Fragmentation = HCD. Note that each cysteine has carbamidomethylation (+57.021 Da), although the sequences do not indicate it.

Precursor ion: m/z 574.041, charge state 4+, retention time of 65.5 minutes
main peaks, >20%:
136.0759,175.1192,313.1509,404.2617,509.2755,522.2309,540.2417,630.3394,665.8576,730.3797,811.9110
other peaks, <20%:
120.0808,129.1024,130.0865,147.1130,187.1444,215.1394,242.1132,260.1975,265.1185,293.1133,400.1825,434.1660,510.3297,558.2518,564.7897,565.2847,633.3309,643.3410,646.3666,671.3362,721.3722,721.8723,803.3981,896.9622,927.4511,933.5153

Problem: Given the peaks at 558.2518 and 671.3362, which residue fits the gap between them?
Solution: The distance between the peaks is 113.0844, which fits the residue mass of leucine or isoleucine (L/I), 113.0841.

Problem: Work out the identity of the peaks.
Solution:
| m/z | ion |
|---|---|
| 136.0759 | Y immonium |
| 175.1192 | y1 |
| 242.1132 | b3 |
| 265.1185 | int. YE-CO |
| 293.1133 | int. YE |
| 313.1509 | b4 |
| 400.1825 | b5 |
| 404.2617 | y3 |
| 509.2755 | y8^2 |
| 540.2417 | b7-H2O |
| 558.2518 | b7 |
| 564.7897 | y9-H2O^2 |
| 565.2847 | y9-NH3^2 |
| 630.3394 | y10^2 |
| 633.3309 | y5 |
| 643.3410 | a8 |
| 665.8576 | y11^2 |
| 671.3362 | b8 |
| 721.3722 | y12-H2O^2 |
| 721.8723 | y12-NH3^2 |
| 730.3797 | y12^2 |
| 803.3981 | y13-NH3^2 |
| 811.9110 | y13^2 |
| 896.9622 | y15^2 |

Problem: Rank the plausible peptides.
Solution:
1) PSGASTGIYEALELRDNDKTR (secure, 99%)